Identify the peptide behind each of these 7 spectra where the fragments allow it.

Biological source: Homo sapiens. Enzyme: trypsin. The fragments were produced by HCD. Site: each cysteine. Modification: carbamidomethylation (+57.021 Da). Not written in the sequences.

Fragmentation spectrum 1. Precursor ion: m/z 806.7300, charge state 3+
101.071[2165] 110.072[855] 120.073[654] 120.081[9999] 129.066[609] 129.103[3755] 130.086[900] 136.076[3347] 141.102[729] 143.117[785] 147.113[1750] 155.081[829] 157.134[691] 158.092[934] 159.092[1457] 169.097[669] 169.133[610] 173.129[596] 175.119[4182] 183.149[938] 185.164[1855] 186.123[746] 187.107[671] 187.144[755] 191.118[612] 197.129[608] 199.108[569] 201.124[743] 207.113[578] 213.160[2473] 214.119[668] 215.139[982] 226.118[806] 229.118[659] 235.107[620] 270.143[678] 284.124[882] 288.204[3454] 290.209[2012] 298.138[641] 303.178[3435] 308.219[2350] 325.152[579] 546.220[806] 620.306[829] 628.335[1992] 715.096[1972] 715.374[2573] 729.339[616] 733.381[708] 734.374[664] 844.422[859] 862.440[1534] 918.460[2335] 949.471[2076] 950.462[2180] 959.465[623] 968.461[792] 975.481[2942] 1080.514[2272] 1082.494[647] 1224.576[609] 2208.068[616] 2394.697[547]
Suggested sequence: KTLFEDSFQQIMSFSPQDLR via the M+1 peak
Confidence in the match: high, 85%
Assigned peaks: {"y1": 175.119, "y2": 288.204, "y5": 628.335, "y6": 715.374, "y7": 862.440, "y8": 949.471, "y9": 1080.514, "b6": 734.374, "b8": 968.461, "b10": 1224.576, "y1-NH3": 158.092, "y7-H2O": 844.422, "b8-H2O": 950.462, "imm. Q": 101.071, "imm. F": 120.081}

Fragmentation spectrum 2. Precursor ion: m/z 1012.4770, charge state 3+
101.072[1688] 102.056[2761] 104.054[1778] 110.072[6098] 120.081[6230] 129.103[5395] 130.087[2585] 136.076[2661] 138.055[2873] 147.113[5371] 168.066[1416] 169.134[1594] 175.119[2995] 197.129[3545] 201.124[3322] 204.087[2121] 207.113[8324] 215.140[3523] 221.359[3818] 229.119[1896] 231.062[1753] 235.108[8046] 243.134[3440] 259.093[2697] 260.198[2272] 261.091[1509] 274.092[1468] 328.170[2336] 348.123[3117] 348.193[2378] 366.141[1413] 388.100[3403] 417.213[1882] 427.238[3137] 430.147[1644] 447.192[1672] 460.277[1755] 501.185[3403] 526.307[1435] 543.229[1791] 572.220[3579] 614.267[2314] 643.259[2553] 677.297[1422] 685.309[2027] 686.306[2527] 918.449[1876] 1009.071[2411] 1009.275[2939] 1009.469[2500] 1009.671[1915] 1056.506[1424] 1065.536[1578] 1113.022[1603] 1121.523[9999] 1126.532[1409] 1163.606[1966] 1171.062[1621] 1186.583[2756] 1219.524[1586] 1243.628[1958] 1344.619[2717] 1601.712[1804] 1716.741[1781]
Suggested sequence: SFISMEVPVMVVN(deam)GKDDMHDVEDELAK
Confidence in the match: high, 90%
Assigned peaks: {"y1": 147.113, "y4": 460.277, "y8": 918.449, "y14": 1601.712, "y15": 1716.741, "y21++": 1171.062, "y24++": 1344.619, "b2": 235.108, "b3": 348.193, "y1-H2O": 129.103, "y1-NH3": 130.087, "y2-NH3": 201.124, "y20-NH3++": 1113.022, "b4-H2O": 417.213, "b6-H2O": 677.297, "a2": 207.113, "internal-PVM": 328.170, "internal-SME": 348.123, "internal-VPVM": 427.238, "internal-SMEV": 447.192, "internal-PVMVV": 526.307, "imm. E": 102.056, "imm. M": 104.054, "imm. H": 110.072, "imm. F": 120.081}

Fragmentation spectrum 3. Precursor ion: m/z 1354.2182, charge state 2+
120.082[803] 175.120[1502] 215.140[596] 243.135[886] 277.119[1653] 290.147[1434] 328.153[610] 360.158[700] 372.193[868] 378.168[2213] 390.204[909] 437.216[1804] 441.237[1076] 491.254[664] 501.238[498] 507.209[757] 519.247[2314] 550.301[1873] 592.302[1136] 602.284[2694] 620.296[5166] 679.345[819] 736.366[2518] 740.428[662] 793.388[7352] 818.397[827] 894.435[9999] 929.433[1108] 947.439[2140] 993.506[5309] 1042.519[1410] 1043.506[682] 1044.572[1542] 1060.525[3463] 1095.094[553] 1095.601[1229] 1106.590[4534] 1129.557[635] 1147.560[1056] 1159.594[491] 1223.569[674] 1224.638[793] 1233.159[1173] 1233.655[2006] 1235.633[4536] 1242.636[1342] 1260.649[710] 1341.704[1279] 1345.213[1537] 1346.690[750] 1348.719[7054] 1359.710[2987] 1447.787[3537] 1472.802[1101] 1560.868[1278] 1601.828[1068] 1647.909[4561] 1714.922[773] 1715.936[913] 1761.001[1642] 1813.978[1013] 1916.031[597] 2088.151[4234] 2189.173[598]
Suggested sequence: EIFETPTEISLVLELVTGGELFDR
Confidence in the match: very high, 99%
Assigned peaks: {"y1": 175.120, "y2": 290.147, "y3": 437.216, "y4": 550.301, "y5": 679.345, "y6": 736.366, "y7": 793.388, "y8": 894.435, "y9": 993.506, "y10": 1106.590, "y11": 1235.633, "y12": 1348.719, "y13": 1447.787, "y14": 1560.868, "y15": 1647.909, "y16": 1761.001, "y19++": 1044.572, "y20": 2189.173, "y20++": 1095.094, "y22++": 1233.159, "b2": 243.135, "b3": 390.204, "b4": 519.247, "b5": 620.296, "b7": 818.397, "b8": 947.439, "b9": 1060.525, "b10": 1147.560, "b11": 1260.649, "b12": 1359.710, "b13": 1472.802, "b14": 1601.828, "b15": 1714.922, "b16": 1813.978, "y22-NH3++": 1224.638, "b3-H2O": 372.193, "b4-H2O": 501.238, "b5-H2O": 602.284, "b8-H2O": 929.433, "b9-H2O": 1042.519, "b10-H2O": 1129.557, "b11-H2O": 1242.636, "b12-H2O": 1341.704, "a2": 215.140, "a4": 491.254, "a5": 592.302, "p-H2O++": 1345.213, "internal-FE": 277.119, "internal-ETP": 328.153, "internal-FET-H2O": 360.158, "internal-FET": 378.168, "internal-PTEI": 441.237, "imm. F": 120.082, "y20++ iso1": 1095.601, "y22++ iso1": 1233.655, "b15 iso1": 1715.936}

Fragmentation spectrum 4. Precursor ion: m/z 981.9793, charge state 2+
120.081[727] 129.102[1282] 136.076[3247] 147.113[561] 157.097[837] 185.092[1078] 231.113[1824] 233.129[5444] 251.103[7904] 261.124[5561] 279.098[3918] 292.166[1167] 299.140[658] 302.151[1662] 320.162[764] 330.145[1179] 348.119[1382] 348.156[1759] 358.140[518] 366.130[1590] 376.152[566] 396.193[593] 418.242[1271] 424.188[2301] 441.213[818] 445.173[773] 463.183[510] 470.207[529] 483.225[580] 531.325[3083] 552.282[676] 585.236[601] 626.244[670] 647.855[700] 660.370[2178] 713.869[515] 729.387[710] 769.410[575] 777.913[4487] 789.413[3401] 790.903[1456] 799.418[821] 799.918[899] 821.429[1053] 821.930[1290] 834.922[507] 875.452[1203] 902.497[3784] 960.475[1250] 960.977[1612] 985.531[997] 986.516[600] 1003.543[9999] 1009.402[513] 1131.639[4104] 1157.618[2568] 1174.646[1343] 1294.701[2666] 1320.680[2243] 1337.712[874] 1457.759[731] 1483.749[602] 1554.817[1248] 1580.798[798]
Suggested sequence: DYSPYYK(carb)TIEELRDK
Confidence in the match: high, 85%
Not ruled out: (carb)-DYSPYYKTIEELRDK (very low, 15%)
Assigned peaks under the best match: {"y1": 147.113, "y3": 418.242, "y4": 531.325, "y5": 660.370, "y6": 789.413, "y7": 902.497, "y8": 1003.543, "y9": 1174.646, "y10": 1337.712, "y12++": 799.418, "b2": 279.098, "b3": 366.130, "b4": 463.183, "b5": 626.244, "y1-H2O": 129.102, "y8-H2O": 985.531, "y8-NH3": 986.516, "y9-NH3": 1157.618, "y10-NH3": 1320.680, "y11-NH3": 1483.749, "y12-NH3": 1580.798, "y12-NH3++": 790.903, "b3-H2O": 348.119, "b4-H2O": 445.173, "a2": 251.103, "internal-SP-CO": 157.097, "internal-SP": 185.092, "internal-PY-CO": 233.129, "internal-PY": 261.124, "internal-YSP-H2O": 330.145, "internal-YSP": 348.156, "internal-PYY": 424.188, "imm. Y": 136.076, "y12++ iso1": 799.918}

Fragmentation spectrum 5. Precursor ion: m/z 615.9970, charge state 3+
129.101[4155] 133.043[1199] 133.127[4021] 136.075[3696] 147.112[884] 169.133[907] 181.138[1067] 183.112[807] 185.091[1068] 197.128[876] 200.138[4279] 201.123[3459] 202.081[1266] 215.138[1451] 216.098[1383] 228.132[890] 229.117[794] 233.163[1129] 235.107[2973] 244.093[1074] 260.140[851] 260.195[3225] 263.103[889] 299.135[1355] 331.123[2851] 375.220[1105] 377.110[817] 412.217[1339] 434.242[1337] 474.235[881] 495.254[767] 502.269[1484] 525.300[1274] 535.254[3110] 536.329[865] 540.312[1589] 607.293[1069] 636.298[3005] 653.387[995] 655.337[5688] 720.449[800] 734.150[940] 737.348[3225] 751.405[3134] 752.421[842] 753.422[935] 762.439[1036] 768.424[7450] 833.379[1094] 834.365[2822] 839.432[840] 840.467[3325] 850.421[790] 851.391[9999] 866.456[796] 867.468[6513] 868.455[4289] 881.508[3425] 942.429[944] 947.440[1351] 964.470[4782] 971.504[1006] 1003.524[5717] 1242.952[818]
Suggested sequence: DLKPSNLLINTTCDLK via the M+1 peak
Confidence in the match: high, 90%
Assigned peaks: {"y1": 147.112, "y2": 260.195, "y3": 375.220, "y4": 535.254, "y5": 636.298, "y6": 737.348, "y7": 851.391, "y8": 964.470, "b2": 229.117, "b6": 655.337, "b7": 768.424, "b8": 881.508, "y1-H2O": 129.101, "y7-H2O": 833.379, "y7-NH3": 834.365, "y8-NH3": 947.440, "y8-NH3++": 474.235, "b7-NH3": 751.405, "a2": 201.123, "internal-PS": 185.091, "internal-NL-CO": 200.138, "internal-SN": 202.081, "internal-NT": 216.098, "internal-NL": 228.132, "internal-PSN": 299.135, "internal-TCD": 377.110, "internal-PSNL": 412.217, "internal-PSNLL": 525.300, "imm. C(cam)": 133.043}

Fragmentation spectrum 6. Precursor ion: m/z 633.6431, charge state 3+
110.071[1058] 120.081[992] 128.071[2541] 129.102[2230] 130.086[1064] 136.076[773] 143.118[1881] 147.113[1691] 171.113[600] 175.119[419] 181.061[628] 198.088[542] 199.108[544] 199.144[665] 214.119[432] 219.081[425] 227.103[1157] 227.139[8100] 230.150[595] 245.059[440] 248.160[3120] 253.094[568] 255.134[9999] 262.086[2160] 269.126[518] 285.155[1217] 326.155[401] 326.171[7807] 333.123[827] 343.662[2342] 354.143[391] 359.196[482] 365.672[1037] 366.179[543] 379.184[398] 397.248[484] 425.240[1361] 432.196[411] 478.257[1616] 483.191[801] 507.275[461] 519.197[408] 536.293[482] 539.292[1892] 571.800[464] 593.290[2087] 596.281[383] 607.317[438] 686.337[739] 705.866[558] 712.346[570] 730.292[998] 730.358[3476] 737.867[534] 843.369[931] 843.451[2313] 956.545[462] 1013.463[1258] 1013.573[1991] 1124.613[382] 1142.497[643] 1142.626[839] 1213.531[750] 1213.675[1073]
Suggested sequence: (ac)-VEAVNMAEGIIHDTETK
Confidence in the match: high, 90%
Assigned peaks: {"y1": 147.113, "y2": 248.160, "y4": 478.257, "y5": 593.290, "y6++": 365.672, "y9++": 507.275, "y10++": 571.800, "y11++": 607.317, "y1-H2O": 129.102, "y1-NH3": 130.086, "y2-H2O": 230.150, "y3-H2O": 359.196, "imm. H": 110.071}

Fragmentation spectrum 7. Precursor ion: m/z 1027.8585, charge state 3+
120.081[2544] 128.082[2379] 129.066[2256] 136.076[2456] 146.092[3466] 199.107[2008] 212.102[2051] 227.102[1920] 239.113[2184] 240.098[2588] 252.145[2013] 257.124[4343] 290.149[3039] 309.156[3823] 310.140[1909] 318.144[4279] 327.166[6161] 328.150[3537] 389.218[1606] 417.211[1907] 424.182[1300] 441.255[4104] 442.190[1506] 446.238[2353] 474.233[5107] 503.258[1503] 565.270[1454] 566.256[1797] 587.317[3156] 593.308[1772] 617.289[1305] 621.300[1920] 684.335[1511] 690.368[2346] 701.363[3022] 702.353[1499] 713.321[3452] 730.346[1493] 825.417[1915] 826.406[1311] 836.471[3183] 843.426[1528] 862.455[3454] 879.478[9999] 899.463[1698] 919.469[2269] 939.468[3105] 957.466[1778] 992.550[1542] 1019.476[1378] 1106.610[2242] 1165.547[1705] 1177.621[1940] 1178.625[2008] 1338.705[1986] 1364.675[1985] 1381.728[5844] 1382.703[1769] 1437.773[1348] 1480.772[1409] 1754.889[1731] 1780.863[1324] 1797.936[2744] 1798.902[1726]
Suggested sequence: QQPTQFINPETPGYVGFANLPNQ(deam)VHRK
Confidence in the match: low, 40%
Not ruled out: QQPTQFINPETPGYVGFANLPN(deam)QVHRK (very low, 35%); QQPTQFINPETPGYVGFANLPNQVHR(cit)K (very low, 15%)
Assigned peaks under the best match: {"y7": 879.478, "y8": 992.550, "y9": 1106.610, "y10": 1177.621, "y12": 1381.728, "y13": 1480.772, "y16": 1797.936, "y16++": 899.463, "y24++": 1364.675, "b2": 257.124, "b6": 730.346, "b7": 843.426, "b8": 957.466, "y7-NH3": 862.455, "y16-NH3": 1780.863, "b2-H2O": 239.113, "b2-NH3": 240.098, "b5-H2O": 565.270, "b5-NH3": 566.256, "b6-NH3": 713.321, "b7-H2O": 825.417, "b7-NH3": 826.406, "b8-H2O": 939.468, "b10-H2O": 1165.547, "a6": 702.353, "internal-PT": 199.107, "internal-NP": 212.102, "internal-PE": 227.102, "internal-PET-H2O": 310.140, "internal-PGY": 318.144, "internal-QPT": 327.166, "internal-PET": 328.150, "internal-PGYV": 417.211, "internal-NPET": 442.190, "internal-FANL": 446.238, "internal-PTQF": 474.233, "internal-QFIN": 503.258, "internal-PTQFI": 587.317, "internal-PGYVGF": 621.300, "imm. F": 120.081, "imm. Y": 136.076, "y10 iso1": 1178.625}